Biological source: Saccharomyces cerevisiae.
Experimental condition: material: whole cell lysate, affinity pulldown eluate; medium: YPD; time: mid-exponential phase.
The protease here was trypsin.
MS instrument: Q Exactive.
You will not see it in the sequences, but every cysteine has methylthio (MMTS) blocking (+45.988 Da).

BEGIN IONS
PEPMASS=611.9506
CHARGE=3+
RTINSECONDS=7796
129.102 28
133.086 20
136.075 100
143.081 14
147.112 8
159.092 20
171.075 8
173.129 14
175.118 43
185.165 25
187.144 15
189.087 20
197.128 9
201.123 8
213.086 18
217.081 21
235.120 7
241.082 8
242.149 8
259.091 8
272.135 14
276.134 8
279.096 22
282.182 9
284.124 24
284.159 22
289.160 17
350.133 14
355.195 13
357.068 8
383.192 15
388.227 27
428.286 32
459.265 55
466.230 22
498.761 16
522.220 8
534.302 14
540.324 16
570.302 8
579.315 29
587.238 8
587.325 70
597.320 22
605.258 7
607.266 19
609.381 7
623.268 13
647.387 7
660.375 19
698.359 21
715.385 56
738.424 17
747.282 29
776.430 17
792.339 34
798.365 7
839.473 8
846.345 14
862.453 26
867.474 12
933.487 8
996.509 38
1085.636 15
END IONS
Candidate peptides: {"TDYTAAYDAFQQAVNR": "99%"}
Formula: C80H116N22O28
Calculated monoisotopic mass: 1832.8329 Da
Backbone bonds with an ion: 10 of 15
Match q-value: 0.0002
Source protein: General transcriptional corepressor CYC8 (CYC8, P14922)
Protein positions: 310-325
Organism: Saccharomyces cerevisiae
Precursor neutral mass: 1832.830 Da
Residues the ladder does not order: T1-D2, Y3-A6, Y7-D8
Peak assignments: imm. Y = 136.075, internal-AA = 143.081, y1 = 175.118, a2 = 189.087, b2 = 217.081, y2-NH3 = 272.135, internal-FQ = 276.134, internal-DY = 279.096, y2 = 289.160, internal-AYD = 350.133, y3 = 388.227, y4 = 459.265, y5-NH3 = 570.302, y5 = 587.325, b6-H2O = 605.258, b6 = 623.268, y6-NH3 = 698.359, y6 = 715.385, y7 = 862.453, y8 = 933.487